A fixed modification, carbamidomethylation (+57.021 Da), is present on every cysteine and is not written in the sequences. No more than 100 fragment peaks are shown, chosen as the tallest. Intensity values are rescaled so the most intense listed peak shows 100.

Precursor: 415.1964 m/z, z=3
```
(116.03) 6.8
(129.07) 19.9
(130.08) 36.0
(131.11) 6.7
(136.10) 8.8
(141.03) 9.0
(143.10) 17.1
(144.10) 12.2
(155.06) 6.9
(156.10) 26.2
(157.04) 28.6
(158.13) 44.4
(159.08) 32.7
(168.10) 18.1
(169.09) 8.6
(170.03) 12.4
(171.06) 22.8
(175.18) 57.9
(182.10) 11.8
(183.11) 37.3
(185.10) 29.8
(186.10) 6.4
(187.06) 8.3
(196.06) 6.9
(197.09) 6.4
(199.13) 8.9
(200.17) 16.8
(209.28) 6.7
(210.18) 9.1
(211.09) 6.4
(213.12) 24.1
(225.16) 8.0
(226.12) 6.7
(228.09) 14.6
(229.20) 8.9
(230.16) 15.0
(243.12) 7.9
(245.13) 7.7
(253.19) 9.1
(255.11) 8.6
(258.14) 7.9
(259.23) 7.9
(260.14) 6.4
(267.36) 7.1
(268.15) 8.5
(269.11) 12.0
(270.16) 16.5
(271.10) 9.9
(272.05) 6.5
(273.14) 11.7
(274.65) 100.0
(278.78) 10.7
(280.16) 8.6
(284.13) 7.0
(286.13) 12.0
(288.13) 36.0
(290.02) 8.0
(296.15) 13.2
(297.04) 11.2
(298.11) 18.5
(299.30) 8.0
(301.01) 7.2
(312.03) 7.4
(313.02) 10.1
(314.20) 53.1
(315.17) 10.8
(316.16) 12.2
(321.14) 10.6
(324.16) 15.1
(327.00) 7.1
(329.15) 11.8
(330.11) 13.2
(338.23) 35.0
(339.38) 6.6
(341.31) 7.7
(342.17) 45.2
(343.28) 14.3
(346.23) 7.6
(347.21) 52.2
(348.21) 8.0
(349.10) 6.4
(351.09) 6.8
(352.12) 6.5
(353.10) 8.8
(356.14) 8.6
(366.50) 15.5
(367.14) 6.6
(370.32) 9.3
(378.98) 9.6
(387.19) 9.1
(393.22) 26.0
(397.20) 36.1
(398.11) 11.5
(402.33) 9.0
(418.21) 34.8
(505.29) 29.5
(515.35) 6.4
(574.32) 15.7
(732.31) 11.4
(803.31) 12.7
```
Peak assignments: 175.18 = y1 +R | 418.21 = y4 +SGV | 505.29 = y5 +S | 253.19 = y5^2+ | 393.22 = y7^2+ +LS[Phospho] | 230.16 = b4^2+ | 370.32 = b6^2+ +LS[Phospho]
Candidate sequences:
#1 RSQSLS[Phospho]SSGVR, 45%
#2 RSQS[Phospho]LSSSGVR, 40%
#3 RS[Phospho]QSLSSSGVR, 10%
Source protein: Pentatricopeptide repeat-containing protein At3g14580, mitochondrial (At3g14580, Q9LUD6); Position in protein: 18-28; Protein's organism: Arabidopsis thaliana; Precursor neutral mass: 1242.567 Da

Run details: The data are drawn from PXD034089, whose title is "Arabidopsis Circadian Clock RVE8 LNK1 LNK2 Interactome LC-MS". Material from Arabidopsis thaliana was analysed. Recorded for this sample: material: seedlings; medium: half-strength Murashige and Skoog agar with 1% sucrose; setting: 12 h light:12 h dark, 22 °C; treatment: GFP-COR28 bait; genotype: 35S::GFP-COR28; time: ZT9. Acquisition was done on Orbitrap Fusion Lumos. Expect fragment mass errors of up to 0.5 m/z.